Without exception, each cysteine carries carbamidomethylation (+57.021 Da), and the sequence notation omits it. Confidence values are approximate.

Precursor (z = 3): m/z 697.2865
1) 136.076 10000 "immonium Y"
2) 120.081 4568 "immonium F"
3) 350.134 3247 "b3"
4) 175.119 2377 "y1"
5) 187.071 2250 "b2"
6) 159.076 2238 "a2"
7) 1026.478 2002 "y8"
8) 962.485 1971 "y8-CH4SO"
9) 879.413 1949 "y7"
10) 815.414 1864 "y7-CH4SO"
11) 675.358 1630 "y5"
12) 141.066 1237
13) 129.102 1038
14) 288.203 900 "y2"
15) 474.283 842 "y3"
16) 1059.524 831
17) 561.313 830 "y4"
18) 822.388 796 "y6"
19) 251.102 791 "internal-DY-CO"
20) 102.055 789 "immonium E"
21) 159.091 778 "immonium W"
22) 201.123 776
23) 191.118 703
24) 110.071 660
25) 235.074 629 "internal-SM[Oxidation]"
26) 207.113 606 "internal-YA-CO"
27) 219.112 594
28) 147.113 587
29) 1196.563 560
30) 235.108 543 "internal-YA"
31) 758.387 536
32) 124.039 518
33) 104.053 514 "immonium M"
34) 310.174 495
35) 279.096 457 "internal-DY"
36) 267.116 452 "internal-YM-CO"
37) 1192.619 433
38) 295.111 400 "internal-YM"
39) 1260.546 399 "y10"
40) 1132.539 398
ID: GEYADYMSM[Oxidation]FGM[Oxidation]NSWIR, 70%; GEYADYM[Oxidation]SMFGM[Oxidation]NSWIR, 30%
Positional isomers that this scan does not fully resolve.
Protein: Crystallin gamma EM2-8 (crygm2d8, Q6DGX6) | Neutral mass: 2088.838 Da

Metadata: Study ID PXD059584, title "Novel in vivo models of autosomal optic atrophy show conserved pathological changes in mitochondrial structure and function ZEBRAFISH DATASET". The sample comes from Danio rerio. The sample: material: larval heads. For digestion, trypsin was used. Spectra from Q Exactive. Charge deconvolution was applied to those fragments whose charge was readable.